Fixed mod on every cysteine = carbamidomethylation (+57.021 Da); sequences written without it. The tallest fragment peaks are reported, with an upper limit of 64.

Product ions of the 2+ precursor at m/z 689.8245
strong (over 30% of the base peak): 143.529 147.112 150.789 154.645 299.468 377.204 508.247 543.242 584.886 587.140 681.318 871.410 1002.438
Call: LRDGYHEMTEK
Est. probability: 0.90
Next best: none close
Modifications: none
Theoretical neutral mass: 1377.6347 Da
Precursor error: -0.2 ppm
Matched intensity: 68%
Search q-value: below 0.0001
Measured neutral mass: 1377.634 Da
Peak identities: 147.11: y1; 377.20: y3; 508.25: y4; 871.41: b7; 1002.44: b8; 543.24: b9-H2O 2+; 681.32: parent-NH3 2+

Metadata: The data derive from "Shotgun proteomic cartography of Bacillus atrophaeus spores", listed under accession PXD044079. The sample analysed here came from Bacillus atrophaeus ATCC 9372. Experimental condition: strain: ATCC 9372; material: spores; extract: SDS-PAGE single band, trypsin digest. Proteins were cut into peptides with trypsin. Spectra from Q Exactive HF.